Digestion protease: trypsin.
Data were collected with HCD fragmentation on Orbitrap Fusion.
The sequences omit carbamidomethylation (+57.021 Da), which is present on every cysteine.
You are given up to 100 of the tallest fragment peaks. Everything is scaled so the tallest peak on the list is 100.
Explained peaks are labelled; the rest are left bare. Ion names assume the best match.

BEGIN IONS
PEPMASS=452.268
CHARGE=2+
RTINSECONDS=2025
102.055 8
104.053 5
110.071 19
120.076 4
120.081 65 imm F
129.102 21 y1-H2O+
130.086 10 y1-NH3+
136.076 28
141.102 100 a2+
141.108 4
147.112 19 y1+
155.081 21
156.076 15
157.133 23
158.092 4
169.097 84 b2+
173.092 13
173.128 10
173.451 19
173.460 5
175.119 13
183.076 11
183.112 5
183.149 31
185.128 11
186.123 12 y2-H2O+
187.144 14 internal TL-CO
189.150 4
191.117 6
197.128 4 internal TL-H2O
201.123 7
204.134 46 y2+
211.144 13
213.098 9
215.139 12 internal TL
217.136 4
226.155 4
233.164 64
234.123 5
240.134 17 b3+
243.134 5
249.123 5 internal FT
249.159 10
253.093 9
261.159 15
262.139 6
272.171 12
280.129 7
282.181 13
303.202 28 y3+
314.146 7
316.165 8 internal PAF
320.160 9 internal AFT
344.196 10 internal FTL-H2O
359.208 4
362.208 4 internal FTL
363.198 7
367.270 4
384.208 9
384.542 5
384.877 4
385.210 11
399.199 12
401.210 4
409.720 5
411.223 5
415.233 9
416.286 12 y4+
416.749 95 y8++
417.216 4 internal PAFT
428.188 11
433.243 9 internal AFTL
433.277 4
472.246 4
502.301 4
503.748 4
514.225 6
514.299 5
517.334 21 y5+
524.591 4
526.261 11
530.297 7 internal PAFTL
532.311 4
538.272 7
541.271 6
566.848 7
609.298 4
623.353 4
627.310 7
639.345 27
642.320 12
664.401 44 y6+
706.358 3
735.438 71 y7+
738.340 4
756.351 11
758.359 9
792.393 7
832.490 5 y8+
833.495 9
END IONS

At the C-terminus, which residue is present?
K = lysine.

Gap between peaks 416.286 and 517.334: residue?
Gap 101.048: threonine (T), residue mass 101.048.

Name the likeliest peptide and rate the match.
APAFTLVGK
P(correct): 99%
Probably mixed in: EAPLAIELDHDK (3+, m/z 450.90): y2+ 262.139, y3+ 399.199, b4+ 411.223, y4+ 514.225, y5+ 627.310, y6+ 756.351